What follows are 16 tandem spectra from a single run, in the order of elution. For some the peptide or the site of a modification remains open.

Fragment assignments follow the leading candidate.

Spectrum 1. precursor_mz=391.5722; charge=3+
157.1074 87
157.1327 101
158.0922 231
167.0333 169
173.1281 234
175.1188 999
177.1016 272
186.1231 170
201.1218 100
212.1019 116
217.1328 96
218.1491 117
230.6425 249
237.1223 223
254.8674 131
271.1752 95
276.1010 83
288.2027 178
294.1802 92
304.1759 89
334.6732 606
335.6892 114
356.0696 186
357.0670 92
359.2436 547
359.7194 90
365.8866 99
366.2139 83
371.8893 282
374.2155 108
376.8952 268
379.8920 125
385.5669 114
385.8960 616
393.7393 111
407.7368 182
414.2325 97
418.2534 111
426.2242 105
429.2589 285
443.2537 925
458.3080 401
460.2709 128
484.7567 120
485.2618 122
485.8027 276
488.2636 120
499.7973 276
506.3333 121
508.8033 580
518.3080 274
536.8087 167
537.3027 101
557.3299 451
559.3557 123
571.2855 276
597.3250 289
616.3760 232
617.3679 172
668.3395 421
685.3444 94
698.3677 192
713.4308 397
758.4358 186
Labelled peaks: y1-H2O at 157.1074, y1-NH3 at 158.0922, internal-TV-CO at 173.1281, y1 at 175.1188, internal-TV at 201.1218, b3^2 at 230.6425, y2-NH3 at 271.1752, y2 at 288.2027, b2 at 304.1759, y3 at 359.2436, prec-H2O^3 at 385.5669, prec-NH3^3 at 385.8960, b7^2 at 407.7368, b8^2 at 443.2537, y4 at 458.3080, b9^2 at 499.7973, y9^2 at 508.8033, b4 at 557.3299, y5 at 559.3557, b5-NH3 at 597.3250, y6 at 616.3760, b6-NH3 at 698.3677, y7 at 713.4308
Peptide candidates:
1) RFRPGTVALR, 0.99
Calculated monoisotopic mass: 1171.6938 Da; Matched intensity: 52%; Specificity: one end was not made by the enzyme; Stretches of unproven order: none

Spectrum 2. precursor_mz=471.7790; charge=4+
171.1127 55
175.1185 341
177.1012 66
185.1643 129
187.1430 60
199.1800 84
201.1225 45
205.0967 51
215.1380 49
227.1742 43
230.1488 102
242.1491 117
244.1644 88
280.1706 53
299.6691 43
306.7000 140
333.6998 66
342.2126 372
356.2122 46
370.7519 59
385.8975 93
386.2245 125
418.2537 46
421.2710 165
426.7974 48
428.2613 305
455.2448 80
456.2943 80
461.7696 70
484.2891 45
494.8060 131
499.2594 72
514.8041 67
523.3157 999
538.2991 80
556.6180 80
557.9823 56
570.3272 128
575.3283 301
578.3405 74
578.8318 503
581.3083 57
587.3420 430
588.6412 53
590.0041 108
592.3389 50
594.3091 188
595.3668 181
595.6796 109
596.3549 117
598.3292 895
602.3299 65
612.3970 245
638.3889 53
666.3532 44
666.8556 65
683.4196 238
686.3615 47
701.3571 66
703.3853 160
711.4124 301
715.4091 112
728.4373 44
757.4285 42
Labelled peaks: y1 at 175.1185, internal-GF-CO at 177.1012, a2 at 185.1643, internal-GF at 205.0967, internal-TK at 230.1488, internal-IQ at 242.1491, b5^2 at 299.6691, y5^2 at 306.7000, b6^2 at 356.2122, y6^2 at 370.7519, y7^2 at 421.2710, a4 at 456.2943, b4 at 484.2891, y8^2 at 494.8060, internal-LRDN at 499.2594, y9-NH3^2 at 514.8041, y9^2 at 523.3157, y14^3 at 557.9823, y10-H2O^2 at 578.3405, y10-NH3^2 at 578.8318, b5-NH3 at 581.3083, y10^2 at 587.3420, y5-NH3 at 595.3668, y15^3 at 595.6796, b5 at 598.3292, y5 at 612.3970, a6 at 683.4196, b6 at 711.4124
Peptide candidates:
1) VLRDNIQGFTKPAIRR, 0.75

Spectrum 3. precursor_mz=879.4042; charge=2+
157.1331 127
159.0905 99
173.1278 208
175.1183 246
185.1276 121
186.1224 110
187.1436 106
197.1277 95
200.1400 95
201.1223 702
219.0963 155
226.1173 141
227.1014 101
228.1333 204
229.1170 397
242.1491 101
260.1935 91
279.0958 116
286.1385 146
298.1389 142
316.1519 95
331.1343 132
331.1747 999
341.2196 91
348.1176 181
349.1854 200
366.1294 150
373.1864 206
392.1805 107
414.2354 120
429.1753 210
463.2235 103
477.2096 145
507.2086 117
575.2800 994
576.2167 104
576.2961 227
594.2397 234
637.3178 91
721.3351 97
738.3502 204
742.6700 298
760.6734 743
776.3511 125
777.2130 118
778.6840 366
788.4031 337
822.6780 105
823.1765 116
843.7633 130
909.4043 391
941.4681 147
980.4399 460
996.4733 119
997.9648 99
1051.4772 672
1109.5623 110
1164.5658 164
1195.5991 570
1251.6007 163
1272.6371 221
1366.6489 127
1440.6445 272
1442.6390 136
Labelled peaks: imm(W) at 159.0905, a2 at 201.1223, b2 at 229.1170, internal-DSI-H2O at 298.1389, internal-DSI at 316.1519, y2-H2O at 331.1747, internal-YDS-H2O at 348.1176, y2 at 349.1854, internal-YDS at 366.1294, b3 at 392.1805, internal-PEW(+15.99) at 429.1753, b4 at 507.2086, y4 at 575.2800, b5 at 594.2397, y5 at 738.3502, y7 at 909.4043, y8 at 980.4399, y9 at 1051.4772, y10 at 1164.5658, y11 at 1251.6007, y12 at 1366.6489
Peptide candidates:
1) DLYDSIAAGNYPEW(+15.99)K, 0.75

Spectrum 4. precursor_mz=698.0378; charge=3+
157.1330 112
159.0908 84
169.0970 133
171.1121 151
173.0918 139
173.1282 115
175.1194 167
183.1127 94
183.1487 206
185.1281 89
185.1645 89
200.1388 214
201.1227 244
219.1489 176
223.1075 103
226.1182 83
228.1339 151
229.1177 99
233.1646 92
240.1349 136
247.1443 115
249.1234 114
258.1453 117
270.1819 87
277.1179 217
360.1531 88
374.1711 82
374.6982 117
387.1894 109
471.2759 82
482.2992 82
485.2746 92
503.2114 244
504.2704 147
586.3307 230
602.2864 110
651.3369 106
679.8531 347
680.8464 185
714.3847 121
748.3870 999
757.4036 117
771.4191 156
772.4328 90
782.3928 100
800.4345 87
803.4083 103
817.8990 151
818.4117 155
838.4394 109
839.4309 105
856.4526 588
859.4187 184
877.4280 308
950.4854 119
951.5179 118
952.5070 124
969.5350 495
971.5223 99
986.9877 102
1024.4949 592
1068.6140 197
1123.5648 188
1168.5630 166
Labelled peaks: none
Peptide candidates: unidentified

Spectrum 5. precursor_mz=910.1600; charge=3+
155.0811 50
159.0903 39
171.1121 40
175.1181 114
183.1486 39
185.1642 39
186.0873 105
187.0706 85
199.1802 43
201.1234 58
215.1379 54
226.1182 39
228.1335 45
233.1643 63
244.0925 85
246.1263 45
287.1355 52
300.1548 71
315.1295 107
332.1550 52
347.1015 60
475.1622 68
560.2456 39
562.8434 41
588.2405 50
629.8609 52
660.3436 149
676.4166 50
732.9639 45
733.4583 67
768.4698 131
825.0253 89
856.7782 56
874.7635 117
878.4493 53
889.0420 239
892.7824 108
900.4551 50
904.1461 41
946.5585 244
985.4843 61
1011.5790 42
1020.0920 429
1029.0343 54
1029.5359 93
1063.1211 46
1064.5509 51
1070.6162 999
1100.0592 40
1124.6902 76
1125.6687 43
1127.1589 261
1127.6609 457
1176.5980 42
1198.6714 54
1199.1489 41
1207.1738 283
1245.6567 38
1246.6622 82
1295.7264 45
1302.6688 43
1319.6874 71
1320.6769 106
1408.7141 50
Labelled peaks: internal-LG at 171.1121, y1 at 175.1181, b3 at 186.0873, internal-GE at 187.0706, internal-LT at 215.1379, internal-DQ at 244.0925, a4 at 287.1355, b4 at 315.1295, internal-GEC(+57.02) at 347.1015, b5 at 475.1622, y10^2 at 562.8434, b6 at 588.2405, y12^2 at 676.4166, y13^2 at 732.9639, y14^2 at 768.4698, y15^2 at 825.0253, y16^2 at 889.0420, prec-NH3^3 at 904.1461, y17^2 at 946.5585, y18-NH3^2 at 1011.5790, y18^2 at 1020.0920, y19^2 at 1070.6162, y10 at 1124.6902, y20^2 at 1127.1589, y20^2 iso1 at 1127.6609, y21-NH3^2 at 1198.6714, y21^2 at 1207.1738
Peptide candidates:
1) AGGEC(+57.02)LTFDQLALRAPLGQNTLLLR via the M+1 peak, 0.50
2) AGGEC(+57.02)LTFDQLALRAPLGQNTILLR via the M+1 peak, 0.50
Mass alone cannot separate the I and L versions.

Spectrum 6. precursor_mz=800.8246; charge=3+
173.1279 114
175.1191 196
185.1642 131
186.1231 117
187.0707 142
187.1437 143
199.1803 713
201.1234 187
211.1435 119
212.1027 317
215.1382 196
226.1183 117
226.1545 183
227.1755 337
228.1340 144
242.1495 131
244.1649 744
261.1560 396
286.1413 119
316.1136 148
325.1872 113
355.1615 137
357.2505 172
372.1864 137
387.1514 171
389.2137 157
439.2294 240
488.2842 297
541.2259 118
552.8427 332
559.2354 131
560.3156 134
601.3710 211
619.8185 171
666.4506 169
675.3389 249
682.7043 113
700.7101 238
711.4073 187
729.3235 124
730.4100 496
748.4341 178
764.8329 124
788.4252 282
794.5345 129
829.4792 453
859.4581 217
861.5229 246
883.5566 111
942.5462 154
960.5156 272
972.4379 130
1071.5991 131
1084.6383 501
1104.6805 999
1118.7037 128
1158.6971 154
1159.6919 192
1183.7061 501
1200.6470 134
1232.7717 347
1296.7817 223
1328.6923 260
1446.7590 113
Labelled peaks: y2-H2O at 226.1545, y2 at 244.1649, internal-LPN at 325.1872, y3 at 357.2505, internal-PNIN at 439.2294, y10^2 at 552.8427, y6 at 666.4506, b9 at 883.5566, b12 at 1084.6383, y10 at 1104.6805, b13 at 1183.7061, b14 at 1296.7817
Peptide candidates:
1) KLLSGVTIASGGVLPNINPVLLPK, 0.90
Calculated monoisotopic mass: 2399.4516 Da; Matched intensity: 29%; Specificity: one end was not made by the enzyme; Stretches of unproven order: K1-A9, S10-G12, P15-N18, P19-L21, P23-K24

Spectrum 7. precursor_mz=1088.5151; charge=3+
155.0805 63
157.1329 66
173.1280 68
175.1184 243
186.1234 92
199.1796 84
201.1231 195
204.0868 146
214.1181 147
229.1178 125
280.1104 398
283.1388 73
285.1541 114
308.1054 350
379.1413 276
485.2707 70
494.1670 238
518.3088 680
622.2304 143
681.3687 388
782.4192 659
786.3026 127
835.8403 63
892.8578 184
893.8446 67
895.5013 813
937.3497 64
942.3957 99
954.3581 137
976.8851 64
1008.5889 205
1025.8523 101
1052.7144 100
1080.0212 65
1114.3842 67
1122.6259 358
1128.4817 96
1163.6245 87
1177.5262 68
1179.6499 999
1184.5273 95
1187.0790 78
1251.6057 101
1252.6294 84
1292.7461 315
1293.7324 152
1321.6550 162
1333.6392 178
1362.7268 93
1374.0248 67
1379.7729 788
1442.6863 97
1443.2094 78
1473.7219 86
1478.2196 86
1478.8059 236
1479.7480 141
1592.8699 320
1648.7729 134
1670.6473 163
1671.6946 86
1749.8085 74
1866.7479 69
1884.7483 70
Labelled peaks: internal-SL-CO at 173.1280, y1 at 175.1184, internal-VN-CO at 186.1234, internal-SL at 201.1231, internal-VN at 214.1181, a2 at 280.1104, internal-AVN at 285.1541, b2 at 308.1054, b3 at 379.1413, b4 at 494.1670, y4 at 518.3088, b5 at 622.2304, y5 at 681.3687, y6 at 782.4192, b13^2 at 786.3026, b14^2 at 835.8403, b15^2 at 892.8578, y7 at 895.5013, b16^2 at 942.3957, b8 at 954.3581, b17-H2O^2 at 976.8851, y8 at 1008.5889, b9 at 1114.3842, y9 at 1122.6259, y10 at 1179.6499, b21^2 at 1184.5273, y11 at 1292.7461, y12-NH3 at 1362.7268, y12 at 1379.7729, y25^2 at 1442.6863, y26^2 at 1478.2196, y14 at 1592.8699, b14 at 1670.6473, b16-NH3 at 1866.7479
Peptide candidates:
1) C(+57.02)FADQC(+57.02)TAC(+57.02)EKEAVNVSLGNLLTYPFVR via the M+1 peak, 0.99
Calculated monoisotopic mass: 3261.5257 Da; Matched intensity: 75%; Stretches of unproven order: C1-F2, C6-A8, E10-A13, P25-V27

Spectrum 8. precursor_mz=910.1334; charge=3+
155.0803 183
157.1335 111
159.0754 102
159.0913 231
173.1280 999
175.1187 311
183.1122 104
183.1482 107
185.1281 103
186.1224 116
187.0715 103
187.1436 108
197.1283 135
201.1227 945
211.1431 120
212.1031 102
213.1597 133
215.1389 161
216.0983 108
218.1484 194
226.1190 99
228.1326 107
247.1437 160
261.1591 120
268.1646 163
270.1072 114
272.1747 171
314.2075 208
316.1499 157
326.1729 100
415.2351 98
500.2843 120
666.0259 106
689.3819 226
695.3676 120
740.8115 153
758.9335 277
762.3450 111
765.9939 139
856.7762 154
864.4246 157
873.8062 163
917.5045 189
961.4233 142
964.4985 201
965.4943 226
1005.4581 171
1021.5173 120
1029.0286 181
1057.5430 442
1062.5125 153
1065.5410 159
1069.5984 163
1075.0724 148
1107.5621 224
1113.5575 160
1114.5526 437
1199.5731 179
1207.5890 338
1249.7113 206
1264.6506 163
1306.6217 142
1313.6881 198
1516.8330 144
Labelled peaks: imm(W) at 159.0913, a2 at 173.1280, b2-H2O at 183.1122, b2 at 201.1227, y2 at 218.1484, internal-AVG at 228.1326, b3 at 314.2075, b4 at 500.2843, y7 at 689.3819, y19^2 at 1029.0286, y20^2 at 1057.5430, y21^2 at 1114.5526, y22^2 at 1207.5890, y24^2 at 1313.6881
Peptide candidates:
1) TVIWNGPMGVFEFDKFAVGTEAIAK via the M+1 peak, 0.90
Calculated monoisotopic mass: 2726.3778 Da; Matched intensity: 39%; Stretches of unproven order: P7-V18, G19-I23, A24-K25

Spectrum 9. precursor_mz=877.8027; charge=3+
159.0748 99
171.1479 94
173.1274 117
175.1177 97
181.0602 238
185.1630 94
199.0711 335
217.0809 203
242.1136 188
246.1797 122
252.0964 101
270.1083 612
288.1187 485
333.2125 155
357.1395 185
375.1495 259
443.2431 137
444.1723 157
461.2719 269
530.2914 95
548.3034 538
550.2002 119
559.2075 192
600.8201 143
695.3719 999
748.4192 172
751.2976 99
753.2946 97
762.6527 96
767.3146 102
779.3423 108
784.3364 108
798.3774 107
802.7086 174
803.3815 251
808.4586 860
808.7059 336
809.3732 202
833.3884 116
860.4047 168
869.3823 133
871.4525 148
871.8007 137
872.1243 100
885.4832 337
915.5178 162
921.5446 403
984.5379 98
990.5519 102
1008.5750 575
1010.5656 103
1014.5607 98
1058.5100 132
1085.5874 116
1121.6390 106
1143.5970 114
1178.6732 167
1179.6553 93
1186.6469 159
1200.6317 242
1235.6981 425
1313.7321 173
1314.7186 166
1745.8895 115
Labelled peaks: a2 at 185.1630, y8^2 at 443.2431, y5-H2O at 530.2914, y5 at 548.3034, b11^2 at 600.8201, y7 at 748.4192, prec-H2O^3 at 871.4525, prec-NH3^3 at 871.8007, y8 at 885.4832, b8 at 915.5178, y9 at 984.5379, b9 at 1014.5607, y10 at 1085.5874, b10 at 1143.5970, y11 at 1186.6469, b11 at 1200.6317, b12 at 1313.7321
Peptide candidates:
1) VINDRFGIVEGLMTTVHSLTATQK via the M+1 peak, 0.80
2) VINDRFGIVEGLMTTVHSITATQK via the M+1 peak, 0.05
Mass alone cannot separate the I and L versions.

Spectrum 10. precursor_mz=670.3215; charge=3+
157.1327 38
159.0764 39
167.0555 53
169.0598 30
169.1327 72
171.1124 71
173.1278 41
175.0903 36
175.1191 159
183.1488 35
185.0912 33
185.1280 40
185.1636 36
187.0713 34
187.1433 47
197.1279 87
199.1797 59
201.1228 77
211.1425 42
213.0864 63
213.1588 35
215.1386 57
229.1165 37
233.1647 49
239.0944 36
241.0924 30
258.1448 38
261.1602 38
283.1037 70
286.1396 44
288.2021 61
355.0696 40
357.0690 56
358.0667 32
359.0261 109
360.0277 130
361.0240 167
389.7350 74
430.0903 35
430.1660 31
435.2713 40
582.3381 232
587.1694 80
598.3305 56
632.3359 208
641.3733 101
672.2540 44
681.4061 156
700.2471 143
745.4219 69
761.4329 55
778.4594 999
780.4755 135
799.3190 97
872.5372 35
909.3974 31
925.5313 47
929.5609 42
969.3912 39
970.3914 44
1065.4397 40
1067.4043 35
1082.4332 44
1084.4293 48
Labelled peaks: a2 at 159.0764, b2-H2O at 169.0598, internal-PV-CO at 169.1327, y1 at 175.1191, internal-LV-CO at 185.1636, b2 at 187.0713, internal-PV at 197.1279, internal-LV at 213.1588, internal-FI-CO at 233.1647, internal-FI at 261.1602, b3-H2O at 283.1037, y2 at 288.2021, y6^2 at 389.7350, b4-H2O at 430.1660, y3 at 435.2713, y4 at 582.3381, b5 at 587.1694, a6 at 672.2540, y5 at 681.4061, b6 at 700.2471, y6-NH3 at 761.4329, y6 at 778.4594, b7 at 799.3190, y7 at 925.5313, b9 at 970.3914, b10-NH3 at 1067.4043, b10 at 1084.4293
Peptide candidates:
1) EGNFDLVGNNFPVFFIR + an aluminium ion in place of three protons (+23.958 Da) (site open), 0.90

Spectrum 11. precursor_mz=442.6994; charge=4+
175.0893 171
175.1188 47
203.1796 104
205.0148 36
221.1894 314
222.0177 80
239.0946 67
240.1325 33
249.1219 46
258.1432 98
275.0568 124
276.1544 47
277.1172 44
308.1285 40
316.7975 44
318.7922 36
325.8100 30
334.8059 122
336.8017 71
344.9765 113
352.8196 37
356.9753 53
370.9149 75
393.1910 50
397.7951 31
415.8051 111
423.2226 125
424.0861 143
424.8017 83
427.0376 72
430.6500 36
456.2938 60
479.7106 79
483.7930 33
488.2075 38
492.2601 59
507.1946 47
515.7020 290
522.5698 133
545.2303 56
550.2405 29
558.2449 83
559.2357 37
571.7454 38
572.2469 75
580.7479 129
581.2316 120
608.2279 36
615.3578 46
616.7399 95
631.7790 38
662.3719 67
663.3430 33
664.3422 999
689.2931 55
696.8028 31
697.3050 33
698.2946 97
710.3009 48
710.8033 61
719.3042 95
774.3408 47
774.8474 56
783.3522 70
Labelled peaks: a2 at 175.0893, y2-H2O at 258.1432, y2 at 276.1544, y3 at 423.2226, y11^2 at 698.2946, y13-H2O^2 at 774.3408, y13-NH3^2 at 774.8474, y13^2 at 783.3522
Peptide candidates:
1) AMGIMNSFINDIFEK + a calcium ion in place of two protons (+37.947 Da) (site open), 0.40

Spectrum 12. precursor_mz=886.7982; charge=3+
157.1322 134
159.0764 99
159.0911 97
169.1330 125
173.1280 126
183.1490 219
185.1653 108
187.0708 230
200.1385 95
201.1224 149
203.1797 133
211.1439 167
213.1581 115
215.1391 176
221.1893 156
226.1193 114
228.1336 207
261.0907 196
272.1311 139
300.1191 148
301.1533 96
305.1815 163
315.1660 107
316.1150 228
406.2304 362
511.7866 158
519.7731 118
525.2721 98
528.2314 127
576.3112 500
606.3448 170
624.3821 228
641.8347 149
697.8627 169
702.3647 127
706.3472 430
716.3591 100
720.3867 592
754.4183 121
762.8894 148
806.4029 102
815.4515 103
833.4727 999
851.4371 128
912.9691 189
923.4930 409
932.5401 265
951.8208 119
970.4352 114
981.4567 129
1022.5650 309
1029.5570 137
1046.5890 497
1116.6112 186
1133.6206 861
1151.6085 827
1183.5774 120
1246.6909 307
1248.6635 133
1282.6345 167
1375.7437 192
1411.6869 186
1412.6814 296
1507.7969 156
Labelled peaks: internal-TG at 159.0764, internal-LS-CO at 173.1280, internal-PL-CO at 183.1490, internal-VL-CO at 185.1653, internal-LN-CO at 200.1385, internal-LS at 201.1224, internal-PL at 211.1439, internal-VL at 213.1581, internal-LT at 215.1391, internal-LN at 228.1336, internal-EM at 261.0907, internal-PSD at 300.1191, y3 at 305.1815, internal-LSN at 315.1660, y4 at 406.2304, b10^2 at 511.7866, internal-PSDVE at 528.2314, b11^2 at 576.3112, y6 at 606.3448, b6 at 624.3821, b12^2 at 641.8347, b13^2 at 706.3472, y7 at 720.3867, b14^2 at 762.8894, b15^2 at 806.4029, y8-H2O at 815.4515, y8 at 833.4727, b17^2 at 912.9691, b9 at 923.4930, y9 at 932.5401, b10 at 1022.5650, y10-NH3 at 1029.5570, y10 at 1046.5890, y11 at 1133.6206, b11 at 1151.6085, y12 at 1246.6909, b12 at 1282.6345, y13 at 1375.7437, b13 at 1411.6869, b13 iso1 at 1412.6814
Peptide candidates:
1) GLSRPLPSDVEMELSNVLNSLTGTK via the M+1 peak, 0.99
Calculated monoisotopic mass: 2656.3742 Da; Matched intensity: 77%; Stretches of unproven order: G1-L6, P7-D9, S20-L21, G23-K25

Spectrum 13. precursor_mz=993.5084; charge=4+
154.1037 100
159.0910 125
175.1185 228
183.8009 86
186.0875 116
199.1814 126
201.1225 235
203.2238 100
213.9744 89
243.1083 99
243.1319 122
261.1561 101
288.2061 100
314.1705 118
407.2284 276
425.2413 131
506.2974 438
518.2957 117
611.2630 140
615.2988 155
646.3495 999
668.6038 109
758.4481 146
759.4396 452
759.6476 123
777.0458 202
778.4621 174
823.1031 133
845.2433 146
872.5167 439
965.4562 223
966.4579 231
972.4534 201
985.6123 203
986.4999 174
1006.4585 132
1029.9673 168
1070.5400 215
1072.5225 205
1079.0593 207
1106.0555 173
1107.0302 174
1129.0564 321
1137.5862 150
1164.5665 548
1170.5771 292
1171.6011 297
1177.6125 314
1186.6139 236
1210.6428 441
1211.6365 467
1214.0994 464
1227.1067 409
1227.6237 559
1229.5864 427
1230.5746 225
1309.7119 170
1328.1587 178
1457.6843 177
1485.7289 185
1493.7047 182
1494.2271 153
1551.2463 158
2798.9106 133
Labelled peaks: y1 at 175.1185, y2 at 288.2061, b3 at 314.1705, y4 at 518.2957, y6 at 646.3495, y7 at 759.4396, y8 at 872.5167, y9 at 985.6123, b21^2 at 1129.0564, b22^2 at 1164.5665, b23^2 at 1214.0994, b25^2 at 1328.1587, b28^2 at 1457.6843, b13 at 1485.7289
Peptide candidates:
1) VVDSMTDNLRPTRAEATDVANAVLDGSDAILLGAETLR via the M+1 peak, 0.90
Calculated monoisotopic mass: 3969.0113 Da; Matched intensity: 31%; Stretches of unproven order: V1-D3, S4-R13, A14-N21, L24-D25, G26-D28, G33-A34, E35-T36

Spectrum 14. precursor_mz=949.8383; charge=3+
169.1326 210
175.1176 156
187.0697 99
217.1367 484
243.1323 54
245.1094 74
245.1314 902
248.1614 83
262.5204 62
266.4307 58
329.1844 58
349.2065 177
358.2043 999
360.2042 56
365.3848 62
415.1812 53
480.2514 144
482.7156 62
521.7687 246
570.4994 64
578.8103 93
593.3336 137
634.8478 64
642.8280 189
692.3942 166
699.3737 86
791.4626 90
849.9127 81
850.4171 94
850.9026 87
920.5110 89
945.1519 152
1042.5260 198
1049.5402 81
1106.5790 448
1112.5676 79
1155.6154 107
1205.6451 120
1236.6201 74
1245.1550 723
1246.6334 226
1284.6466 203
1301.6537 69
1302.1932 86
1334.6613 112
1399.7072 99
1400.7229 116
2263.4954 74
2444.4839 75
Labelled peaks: internal-GE at 187.0697, a2 at 217.1367, internal-IE at 243.1323, b2 at 245.1314, y2 at 248.1614, y3 at 349.2065, internal-EVGE at 415.1812, y4 at 480.2514, y5 at 593.3336, y6 at 692.3942, y7 at 791.4626, y8 at 920.5110, y9 at 1049.5402, y10 at 1106.5790, y11 at 1205.6451, y22-NH3^2 at 1236.6201, y22^2 at 1245.1550, y12 at 1334.6613
Peptide candidates:
1) LMIPGLLRFENDIEVGEEVVLMTTK via the M+1 peak, 0.80
2) LMIPGLLRFEN(+0.98)DIEVGEEVVLMTTK, 0.15
A deamidated peptide is hard to tell from a heavier isotope of the unmodified one.

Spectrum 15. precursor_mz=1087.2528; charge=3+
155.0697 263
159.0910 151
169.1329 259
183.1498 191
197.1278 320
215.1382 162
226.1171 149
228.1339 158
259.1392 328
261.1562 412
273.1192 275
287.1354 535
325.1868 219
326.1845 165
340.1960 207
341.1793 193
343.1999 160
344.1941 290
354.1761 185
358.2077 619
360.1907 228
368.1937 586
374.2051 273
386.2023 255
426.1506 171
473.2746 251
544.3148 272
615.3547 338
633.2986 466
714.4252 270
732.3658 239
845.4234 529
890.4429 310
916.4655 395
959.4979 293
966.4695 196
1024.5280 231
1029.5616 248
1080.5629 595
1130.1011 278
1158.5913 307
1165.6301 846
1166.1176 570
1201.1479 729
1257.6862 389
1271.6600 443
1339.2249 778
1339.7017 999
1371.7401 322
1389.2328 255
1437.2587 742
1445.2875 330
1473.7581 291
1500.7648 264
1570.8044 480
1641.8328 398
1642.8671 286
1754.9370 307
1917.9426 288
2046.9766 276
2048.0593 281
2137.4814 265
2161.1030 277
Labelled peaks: internal-PV-CO at 169.1329, internal-PV at 197.1278, internal-GAP at 226.1171, y2 at 261.1562, internal-GTGA at 287.1354, internal-GAPV at 325.1868, a5 at 358.2077, internal-PVY at 360.1907, b5-H2O at 368.1937, b5 at 386.2023, internal-PVYL at 473.2746, internal-PVYLA at 544.3148, internal-PVYLAA at 615.3547, y8 at 845.4234, y9 at 916.4655, y18^2 at 959.4979, y10 at 1029.5616, y20^2 at 1080.5629, y21^2 at 1130.1011, y11 at 1158.5913, y22^2 at 1165.6301, y23^2 at 1201.1479, y24^2 at 1257.6862, y12 at 1271.6600, y25^2 at 1339.2249, y27^2 at 1437.2587, y15 at 1570.8044, y16 at 1641.8328, y17 at 1754.9370
Peptide candidates:
1) VGTGAPVYLAAVLEYLAAEVLELAGNAARDNK via the M+1 peak, 0.95
2) VGSGAPIYLAAVLEYLAAEVLELAGNAARDNK via the M+1 peak, 0.05
Another sequence also explains some of the peaks.
Calculated monoisotopic mass: 3257.7296 Da; Matched intensity: 56%; Stretches of unproven order: V1-A5, P6-V7, L13-E14, A18-V20, G25-D30, N31-K32

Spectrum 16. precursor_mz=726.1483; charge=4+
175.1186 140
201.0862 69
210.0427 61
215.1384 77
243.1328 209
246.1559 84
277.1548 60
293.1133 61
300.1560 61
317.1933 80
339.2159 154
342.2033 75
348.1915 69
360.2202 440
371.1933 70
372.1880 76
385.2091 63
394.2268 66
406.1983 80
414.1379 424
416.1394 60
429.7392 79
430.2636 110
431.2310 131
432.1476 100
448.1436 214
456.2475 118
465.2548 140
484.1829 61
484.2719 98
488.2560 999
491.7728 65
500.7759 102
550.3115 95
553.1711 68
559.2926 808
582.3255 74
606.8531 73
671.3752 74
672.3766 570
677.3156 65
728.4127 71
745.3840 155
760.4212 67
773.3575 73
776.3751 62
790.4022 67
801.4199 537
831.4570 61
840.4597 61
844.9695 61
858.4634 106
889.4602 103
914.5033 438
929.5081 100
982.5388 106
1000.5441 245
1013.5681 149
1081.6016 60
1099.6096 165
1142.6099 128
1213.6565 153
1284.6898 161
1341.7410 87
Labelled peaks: y1 at 175.1186, internal-AE at 201.0862, internal-LE-CO at 215.1384, internal-LE at 243.1328, y2 at 246.1559, internal-IY at 277.1548, internal-EY at 293.1133, internal-AEV at 300.1560, y3 at 317.1933, internal-VLE at 342.2033, internal-YLA at 348.1915, internal-AAEV at 371.1933, b5 at 372.1880, internal-LAAE at 385.2091, internal-LEY at 406.1983, y4 at 431.2310, y5 at 488.2560, y6 at 559.2926, b7 at 582.3255, y7 at 672.3766, b8 at 745.3840, y8 at 801.4199, b9-H2O at 840.4597, b9 at 858.4634, y9 at 914.5033, b10 at 929.5081, b11-H2O at 982.5388, b11 at 1000.5441, y10 at 1013.5681, b12-H2O at 1081.6016, b12 at 1099.6096, y11 at 1142.6099, y12 at 1213.6565, y13 at 1284.6898, b14 at 1341.7410
Peptide candidates:
1) VGSGAPIYLAAVLEYLAAEVLELAGNAAR, 0.90
Calculated monoisotopic mass: 2900.5648 Da; Matched intensity: 67%; Stretches of unproven order: V1-A5, P6-I7, L13-E14, Y15-L16

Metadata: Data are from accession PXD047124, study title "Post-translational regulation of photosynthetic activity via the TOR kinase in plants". Species of origin: Nicotiana benthamiana. Protein cleavage by trypsin. Fragmentation by HCD; spectra measured on Q Exactive.